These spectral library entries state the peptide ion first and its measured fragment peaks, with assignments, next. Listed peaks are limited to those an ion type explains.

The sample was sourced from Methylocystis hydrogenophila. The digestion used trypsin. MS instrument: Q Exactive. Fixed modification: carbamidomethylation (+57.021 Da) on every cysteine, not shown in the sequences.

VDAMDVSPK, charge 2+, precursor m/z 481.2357
[
70.066	260 = P immonium
72.081	1000 = V immonium
84.082	44 = K-17 immonium
104.053	97 = M immonium
129.102	55 = y1-18
147.113	68 = y1
159.076	38 = DA-28 internal
187.072	31 = DA internal
187.108	218 = a2
215.103	335 = b2
244.165	263 = y2
286.140	91 = b3
331.198	128 = y3
430.266	90 = y4
545.293	111 = y5
676.334	103 = y6
747.370	293 = y7
862.400	345 = y8
]
Est. probability: 0.99

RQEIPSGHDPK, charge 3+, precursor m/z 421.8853
[
102.055	46 = E immonium
110.072	441 = H immonium
129.102	280 = y1-18
130.087	87 = y1-17
147.113	254 = y1
226.155	167 = y2-18
244.165	1000 = y2
253.093	172 = HD internal
285.167	87 = b2
310.115	161 = GHD internal
369.184	44 = y7^2+
379.173	40 = PSGH internal
386.216	126 = a3
397.144	130 = SGHD internal
414.209	750 = b3
453.233	148 = b8^2+
494.199	485 = PSGHD internal
499.301	143 = a4
501.741	126 = b9-18^2+
510.746	613 = b9^2+
527.294	512 = b4
640.304	100 = y6
711.378	68 = b6
737.356	204 = y7
740.405	39 = a7
768.399	259 = b7
]
Est. probability: 0.99

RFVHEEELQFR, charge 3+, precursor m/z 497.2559
[
110.072	1000 = H immonium
120.081	351 = F immonium
158.092	85 = y1-17
175.119	280 = y1
270.656	742 = b4^2+
304.176	86 = b2
305.160	78 = y2-17
322.187	224 = y2
335.178	440 = b5^2+
375.250	274 = a3
399.699	444 = b6^2+
403.245	755 = b3
433.218	83 = y3-17
450.248	328 = y3
464.219	370 = b7^2+
491.253	378 = precursor-18^3+
512.310	144 = a4
540.305	597 = b4
544.261	102 = y8^2+
563.331	439 = y4
669.346	86 = b5
674.364	88 = y5-18
675.347	112 = y5-17
692.373	466 = y5
803.401	84 = y6-18
821.415	515 = y6
932.448	105 = y7-18
950.457	366 = y7
]
Est. probability: 0.99

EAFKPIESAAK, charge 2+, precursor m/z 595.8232
[
84.081	210 = K-17 immonium
102.055	25 = a1
120.081	271 = F immonium
129.102	1000 = y1-18
130.087	93 = y1-17
147.113	196 = y1
173.092	93 = a2
183.076	57 = b2-18
200.140	29 = y2-18
201.087	230 = b2
217.082	23 = ES internal
218.150	98 = y2
276.171	234 = FK internal
289.187	34 = y3
330.144	20 = b3-18
340.186	44 = PIE internal
348.156	55 = b3
358.203	28 = y7^2+
376.219	100 = y4
422.250	86 = y8^2+
427.218	29 = PIES internal
458.240	21 = b4-18
495.785	27 = y9^2+
498.257	44 = PIESA internal
505.261	58 = y5
531.304	49 = y10^2+
569.294	50 = PIESAA internal
586.819	293 = precursor-18^2+
618.345	29 = y6
697.391	45 = y7-18
715.398	860 = y7
843.493	116 = y8
902.463	20 = b8
955.488	20 = b9-18
990.561	71 = y9
]
Est. probability: 0.99

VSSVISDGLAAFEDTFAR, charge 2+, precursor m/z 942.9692
[
169.097	84 = b2-18
175.119	199 = y1
187.108	126 = b2
201.124	97 = IS internal
213.160	84 = VI internal
256.129	406 = b3-18
274.141	171 = b3
345.216	171 = a4
355.199	297 = b4-18
373.211	135 = b4
387.224	159 = SSVI internal
494.272	137 = y4
609.298	92 = y5
885.413	184 = y7
956.445	282 = y8
1027.485	296 = y9
1140.568	101 = y10
1197.590	232 = y11
1312.621	381 = y12
1399.648	1000 = y13
1512.738	288 = y14
]
Est. probability: 0.99